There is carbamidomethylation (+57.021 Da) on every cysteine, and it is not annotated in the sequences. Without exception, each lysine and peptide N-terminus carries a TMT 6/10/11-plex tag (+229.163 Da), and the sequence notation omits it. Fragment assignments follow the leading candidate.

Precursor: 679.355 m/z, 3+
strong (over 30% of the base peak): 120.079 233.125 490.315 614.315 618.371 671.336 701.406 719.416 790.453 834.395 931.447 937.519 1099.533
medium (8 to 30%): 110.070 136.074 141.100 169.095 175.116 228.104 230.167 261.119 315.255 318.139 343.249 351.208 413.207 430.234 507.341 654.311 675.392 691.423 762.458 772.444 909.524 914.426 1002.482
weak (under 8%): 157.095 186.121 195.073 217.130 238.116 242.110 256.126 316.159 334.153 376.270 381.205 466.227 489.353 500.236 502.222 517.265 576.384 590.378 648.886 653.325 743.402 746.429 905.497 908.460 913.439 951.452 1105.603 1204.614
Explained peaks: immonium F = 120.079 | immonium Y = 136.074 | internal PA-CO = 141.100 | internal PA = 169.095 | y1 = 175.116 | tag ion = 230.167 | internal PY-CO = 233.125 | internal SPA-H2O = 238.116 | internal GPS = 242.110 | internal SPA = 256.126 | internal PY = 261.119 | a1 = 315.255 | y3-NH3 = 316.159 | internal PYG = 318.139 | b1 = 343.249 | y4-NH3 = 413.207 | y4 = 430.234 | y9++ = 466.227 | b2 = 490.315 | y5-NH3 = 500.236 | internal PYGPS = 502.222 | y5 = 517.265 | a3 = 590.378 | y6 = 614.315 | b3 = 618.371 | y7-H2O = 653.325 | y7-NH3 = 654.311 | y7 = 671.336 | a4 = 691.423 | b4-H2O = 701.406 | b4 = 719.416 | a5 = 762.458 | b5-H2O = 772.444 | b5 = 790.453 | y8 = 834.395 | a6 = 909.524 | y9-H2O = 913.439 | y9-NH3 = 914.426 | y9 = 931.447 | b6 = 937.519 | y10 = 1002.482 | y11 = 1099.533 | b8 = 1105.603
Likeliest peptide: LFQTAFPAPYGPSPASR
Estimated confidence: very strong, 99%
Other contenders: none
Mods: only the fixed ones
Calculated mass: 2035.0730 Da
Intensity explained: 89%
Species: Mus musculus
Measured neutral mass: 2035.043 Da
Order not shown by the fragments: P14-S16

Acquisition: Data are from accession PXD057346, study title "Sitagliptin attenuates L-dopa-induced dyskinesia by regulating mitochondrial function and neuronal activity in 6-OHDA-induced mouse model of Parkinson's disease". This one is from Mus musculus. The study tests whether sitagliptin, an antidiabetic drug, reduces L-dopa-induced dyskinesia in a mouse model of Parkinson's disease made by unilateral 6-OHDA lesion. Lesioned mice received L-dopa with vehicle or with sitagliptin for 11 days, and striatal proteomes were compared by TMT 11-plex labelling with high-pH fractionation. Sample details: run type: fraction series; material: striatum; mixed conditions: vehicle + L-dopa and sitagliptin + L-dopa; fraction: fraction 05. Digestion was done with trypsin. Run on Orbitrap Exploris 240, fragmented with HCD.